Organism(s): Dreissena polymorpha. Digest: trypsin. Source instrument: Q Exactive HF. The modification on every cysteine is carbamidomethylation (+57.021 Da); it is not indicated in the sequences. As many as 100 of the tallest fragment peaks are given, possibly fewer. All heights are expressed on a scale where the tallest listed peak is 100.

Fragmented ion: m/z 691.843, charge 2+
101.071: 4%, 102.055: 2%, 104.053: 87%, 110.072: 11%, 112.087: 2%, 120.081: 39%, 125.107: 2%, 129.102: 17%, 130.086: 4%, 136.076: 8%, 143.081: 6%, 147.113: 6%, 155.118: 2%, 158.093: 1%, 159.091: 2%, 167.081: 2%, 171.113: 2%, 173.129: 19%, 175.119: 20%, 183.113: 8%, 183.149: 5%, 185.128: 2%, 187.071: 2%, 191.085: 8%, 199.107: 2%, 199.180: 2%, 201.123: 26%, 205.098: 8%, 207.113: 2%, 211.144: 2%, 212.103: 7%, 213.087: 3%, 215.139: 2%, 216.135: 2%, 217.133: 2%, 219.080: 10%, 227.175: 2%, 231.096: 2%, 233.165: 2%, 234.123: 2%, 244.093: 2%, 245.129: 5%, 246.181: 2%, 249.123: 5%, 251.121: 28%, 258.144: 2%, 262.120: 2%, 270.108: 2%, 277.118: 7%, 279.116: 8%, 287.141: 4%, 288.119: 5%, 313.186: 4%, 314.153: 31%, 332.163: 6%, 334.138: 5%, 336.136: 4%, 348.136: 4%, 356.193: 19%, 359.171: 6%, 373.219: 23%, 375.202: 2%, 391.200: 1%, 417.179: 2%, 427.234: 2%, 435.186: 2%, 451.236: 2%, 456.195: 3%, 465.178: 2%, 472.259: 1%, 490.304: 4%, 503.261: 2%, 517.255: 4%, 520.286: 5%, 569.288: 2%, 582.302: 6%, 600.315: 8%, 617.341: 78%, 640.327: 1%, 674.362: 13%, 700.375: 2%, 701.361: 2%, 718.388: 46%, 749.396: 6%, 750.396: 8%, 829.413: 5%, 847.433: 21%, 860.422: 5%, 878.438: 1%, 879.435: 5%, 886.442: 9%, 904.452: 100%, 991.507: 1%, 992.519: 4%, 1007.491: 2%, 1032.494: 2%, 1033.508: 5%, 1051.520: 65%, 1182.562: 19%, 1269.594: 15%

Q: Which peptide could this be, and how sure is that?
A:
1. LSMFGETPFPTR (very strong)

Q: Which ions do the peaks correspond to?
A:
175.119	y1 +R
373.219	y3 +PT
520.286	y4 +F
617.341	y5 +P
718.388	y6 +T
847.433	y7 +E
904.452	y8 +G
1051.520	y9 +F
1182.562	y10 +M
1269.594	y11 +S
201.123	b2 +LS
332.163	b3 +M
158.093	y1-NH3
356.193	y3-NH3
503.261	y4-NH3
600.315	y5-NH3
700.375	y6-H2O
701.361	y6-NH3
829.413	y7-H2O
886.442	y8-H2O
1033.508	y9-H2O
517.255	y9-H2O^2
183.113	b2-H2O
314.153	b3-H2O
173.129	a2
171.113	internal-TP-CO
187.071	internal-GE
191.085	internal-SM-CO
199.107	internal-TP
205.098	internal-FG
213.087	internal-ET-H2O
217.133	internal-PF-CO
219.080	internal-SM
231.096	internal-ET
245.129	internal-PF
251.121	internal-MF-CO
270.108	internal-GET-H2O
279.116	internal-MF
288.119	internal-GET
334.138	internal-FGE
336.136	internal-MFG
435.186	internal-FGET
465.178	internal-MFGE
102.055	imm E
104.053	imm M
112.087	imm R-NH3
120.081	imm F

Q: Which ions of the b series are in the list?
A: b2 and b3.

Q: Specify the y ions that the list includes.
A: y1, y3, y4, y5, y6, y7, y8, y9, y10 and y11.

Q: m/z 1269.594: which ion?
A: m/z 1269.594: y11, the last 11 residues (SMFGETPFPTR), charge 1+.

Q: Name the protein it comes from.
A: Uncharacterized protein (DPMN_108715, A0A9D4K9F4), residues 660 to 671.